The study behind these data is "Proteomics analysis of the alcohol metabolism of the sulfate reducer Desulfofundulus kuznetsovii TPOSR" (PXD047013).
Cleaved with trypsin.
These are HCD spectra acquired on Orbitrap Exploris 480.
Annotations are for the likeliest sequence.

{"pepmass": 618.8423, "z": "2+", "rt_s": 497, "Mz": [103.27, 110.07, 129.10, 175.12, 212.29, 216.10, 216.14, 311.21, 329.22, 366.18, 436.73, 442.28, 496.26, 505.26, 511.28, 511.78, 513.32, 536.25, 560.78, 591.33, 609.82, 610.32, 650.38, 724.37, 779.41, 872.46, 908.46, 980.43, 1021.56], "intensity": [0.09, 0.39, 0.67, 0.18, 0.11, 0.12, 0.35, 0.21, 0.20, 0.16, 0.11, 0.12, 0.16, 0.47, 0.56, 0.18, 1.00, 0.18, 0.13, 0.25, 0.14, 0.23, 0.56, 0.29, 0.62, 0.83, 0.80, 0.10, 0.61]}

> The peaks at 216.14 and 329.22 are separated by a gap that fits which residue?
With a residue mass of 113.08, leucine or isoleucine (L/I) matches the gap of 113.08.

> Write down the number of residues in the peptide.
Number of residues: 11.

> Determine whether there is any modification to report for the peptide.
The answer is no.

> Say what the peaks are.
y1 +R: 175.12
y5: 513.32
y6 +H: 650.38
y7 +E: 779.41
y8 +E: 908.46
y9 +L: 1021.56
y9²⁺: 511.28
b2 +SK: 216.14
b3 +L: 329.22
b6 +EEH: 724.37
b9²⁺ +PAV: 496.26
b3-H2O: 311.21
precursor-NH3²⁺: 610.32
imm(H): 110.07

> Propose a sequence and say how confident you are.
SKLEEHPAVAR [near certain, 99%]